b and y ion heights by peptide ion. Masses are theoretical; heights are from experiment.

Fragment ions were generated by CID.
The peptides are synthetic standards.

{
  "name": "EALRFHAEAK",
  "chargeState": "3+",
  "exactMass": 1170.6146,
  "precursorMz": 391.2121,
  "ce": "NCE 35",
  "mzs": [147.113,174.100,201.087,209.618,218.150,278.148,314.171,347.193,351.682,377.703,413.222,418.230,429.733,470.272,477.743,486.275,513.262,521.793,555.289,617.341,702.357,754.399,825.437],
  "intensities": [55,4,69,3,816,34,6,17,30,151,43,254,91,12,999,436,379,135,11,7,11,5,4],
  "assignment": ["y1","y3++","b2","y4++","y2","y5++","b3","y3","y6++","b6++","b7++","y4","y7++","b4","b8++","y8++","b9++","y9++","y5","b5","y6","b6","b7"]
}

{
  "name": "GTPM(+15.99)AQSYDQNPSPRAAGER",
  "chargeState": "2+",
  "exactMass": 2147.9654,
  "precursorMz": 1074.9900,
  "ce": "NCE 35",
  "mzs": [304.162,361.183,403.165,432.220,474.202,503.257,602.260,649.316,659.358,689.292,730.847,756.411,823.865,838.393,843.443,852.356,859.384,873.911,923.413,940.496,947.429,967.383,987.934,995.955,1054.539,1095.441,1182.597,1209.484,1297.624,1393.569,1460.688,1547.720,1646.723,1717.760,1746.815,1893.851,1974.861],
  "intensities": [5,2,5,18,11,43,18,29,11,16,30,28,34,27,7,14,17,68,114,92,25,207,47,55,46,5,999,13,43,8,12,14,22,10,2,3,71],
  "assignment": ["y2","y3","b4","y4","b5","y5","b6","y12++","y6","b7","y13++","y7","b15++","y15++","y8","b8","b16++","y16++","b18++","y9","y17++","b9","b19++","y18++","y10","b10","y11","b11","y12","b13","y13","y14","b15","b16","y16","y17","b19"]
}

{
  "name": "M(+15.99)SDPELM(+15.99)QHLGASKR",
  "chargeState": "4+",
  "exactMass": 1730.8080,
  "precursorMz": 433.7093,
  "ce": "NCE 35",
  "mzs": [152.111,154.433,173.440,175.119,195.627,211.134,231.145,235.075,256.821,299.507,303.214,316.198,348.519,350.102,384.727,386.213,390.246,429.228,447.154,448.757,461.578,499.921,518.305,522.274,528.931,576.197,578.816,631.389,636.273,643.338,689.281,691.864,749.378,768.448,779.355,836.316,896.506,964.375],
  "intensities": [1,1,5,17,9,7,2,68,5,10,6,16,90,65,49,292,28,2,23,74,999,372,36,302,41,78,163,11,5,24,21,41,1,7,1,1,1,1],
  "assignment": ["y2++","y4+++","y5+++","y1","y3++","y6+++","y4++","b2","y7+++","y8+++","y2","y6++","y9+++","b3","y7++","y10+++","y3","y11+++","b4","y8++","y12+++","y13+++","y5","y9++","y14+++","b5","y10++","y6","b11++","y11++","b6","y12++","y13++","y7","b14++","b7","y8","b8"]
}

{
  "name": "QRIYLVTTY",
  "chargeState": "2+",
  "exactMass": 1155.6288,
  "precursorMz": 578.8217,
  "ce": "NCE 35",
  "mzs": [182.081,283.129,285.167,337.703,384.177,387.237,398.251,437.761,483.245,488.285,514.792,561.314,596.329,674.398,759.392,773.467,872.476,874.515,975.562],
  "intensities": [62,231,20,4,388,23,25,40,70,163,1,999,30,175,16,922,11,340,141],
  "assignment": ["y1","y2","b2","b5++","y3","b6++","b3","b7++","y4","b8++","y8++","b4","y5","b5","y6","b6","y7","b7","b8"]
}

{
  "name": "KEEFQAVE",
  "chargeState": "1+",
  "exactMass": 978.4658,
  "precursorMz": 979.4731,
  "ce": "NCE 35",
  "mzs": [318.166,387.187,446.225,534.256,593.293,662.314,722.336,733.352,832.420,851.378],
  "intensities": [1,77,31,41,15,119,7,267,999,9],
  "assignment": ["y3","b3","y4","b4","y5","b5","y6","b6","b7","y7"]
}

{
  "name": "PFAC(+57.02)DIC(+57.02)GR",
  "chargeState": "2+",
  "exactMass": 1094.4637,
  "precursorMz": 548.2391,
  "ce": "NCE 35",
  "mzs": [175.119,232.140,245.128,253.131,316.166,390.660,392.171,426.179,476.196,499.713,505.255,591.223,620.282,704.307,780.313,851.350,864.338,921.359,998.418],
  "intensities": [7,39,237,1,127,26,128,17,70,102,261,183,158,38,370,999,32,7,163],
  "assignment": ["y1","y2","b2","y4++","b3","y6++","y3","y7++","b4","y8++","y4","b5","y5","b6","y6","y7","b7","b8","y8"]
}

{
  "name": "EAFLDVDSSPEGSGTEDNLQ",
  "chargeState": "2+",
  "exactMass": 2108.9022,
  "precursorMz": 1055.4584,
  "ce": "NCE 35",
  "mzs": [348.155,374.203,461.239,489.230,576.266,618.273,675.335,719.321,776.342,790.362,863.374,877.394,920.396,964.426,1061.479,1146.491,1190.521,1233.523,1247.543,1320.555,1334.575,1391.596,1435.582,1492.644,1534.650,1621.686,1649.677,1736.713,1762.761,1850.756,1909.830,1963.840],
  "intensities": [12,6,30,26,44,22,173,15,128,88,57,189,228,686,2,999,233,270,49,107,175,23,309,33,57,92,112,34,25,55,3,183],
  "assignment": ["b3","y3","b4","y4","b5","y5","b6","y6","y7","b7","y8","b8","y9","b9","b10","y11","b11","y12","b12","y13","b13","b14","y14","b15","y15","b16","y16","b17","y17","b18","y18","b19"]
}

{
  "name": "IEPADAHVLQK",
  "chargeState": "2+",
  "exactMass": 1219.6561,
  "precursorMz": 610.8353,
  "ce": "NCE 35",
  "mzs": [243.134,275.171,340.187,348.214,388.255,405.727,411.224,417.211,441.246,473.753,487.324,489.772,526.251,537.783,554.293,597.288,624.383,695.420,734.347,810.447,833.415,881.484,946.499,978.537,1074.558,1107.579],
  "intensities": [34,4,2,1,12,3,3,3,3,1,11,999,7,2,14,4,14,17,10,21,10,8,7,143,56,1],
  "assignment": ["b2","y2","b3","y6++","y3","y7++","b4","b8++","y8++","b9++","y4","y9++","b5","b10++","y10++","b6","y5","y6","b7","y7","b8","y8","b9","y9","b10","y10"]
}